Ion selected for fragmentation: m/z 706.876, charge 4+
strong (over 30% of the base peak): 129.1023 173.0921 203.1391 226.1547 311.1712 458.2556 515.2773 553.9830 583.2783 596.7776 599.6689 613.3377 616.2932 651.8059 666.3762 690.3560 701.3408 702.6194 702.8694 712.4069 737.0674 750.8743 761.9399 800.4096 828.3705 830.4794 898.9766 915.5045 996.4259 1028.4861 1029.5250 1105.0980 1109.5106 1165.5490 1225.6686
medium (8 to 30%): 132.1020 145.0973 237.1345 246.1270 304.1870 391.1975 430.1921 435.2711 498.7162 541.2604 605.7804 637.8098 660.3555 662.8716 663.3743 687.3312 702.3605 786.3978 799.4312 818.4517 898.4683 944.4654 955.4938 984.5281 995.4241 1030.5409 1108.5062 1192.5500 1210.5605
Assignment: KGEDSVPDTVHHVVVPVNPKTDRLW
ID confidence: confident, 99%
Chemical formula: C126H198N36O38
Monoisotopic mass: 2823.4668 Da
Bond coverage: 13 of 24
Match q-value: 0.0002
From protein: ATP-dependent RNA helicase DDX1 (DDX1, Q92499)
Organism: Homo sapiens
Neutral mass: 2823.475 Da
Stretches of unproven order: K1-D4, S5-V6, P7-D8, T9-V10, P16-V17, T21-W25
Peaks accounted for: 690.3560 y5+; 818.4517 y6+; 915.5045 y7+; 458.2556 y7++; 515.2773 y8++; 1225.6686 y10+; 613.3377 y10++; 662.8716 y11++; 712.4069 y12++; 761.9399 y13++; 553.9830 y14+++; 599.6689 y15+++; 666.3762 y17+++; 1105.0980 y19++; 737.0674 y19+++; 430.1921 b4+; 616.2932 b6+; 828.3705 b8+; 1028.4861 b10+; 1165.5490 b11+; 583.2783 b11++; 651.8059 b12++; 701.3408 b13++; 750.8743 b14++; 800.4096 b15++; 898.4683 b17++; 955.4938 b18++; 702.6194 parent-NH3++++; 226.1547 int(PK); 237.1345 int(VH); 311.1712 int(PVN); 435.2711 int(HVVV); 663.3743 y11++ isotope; 702.8694 parent-NH3++++ isotope; 898.9766 b17++ isotope

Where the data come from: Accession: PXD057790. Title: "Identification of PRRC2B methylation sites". Source organism: Homo sapiens. Conditions of this sample: strain: HEK 293T; extract: chymotrypsin digest. Proteins were subjected to digestion with chymotrypsin. Tandem mass spectra were obtained on Q Exactive by means of HCD fragmentation.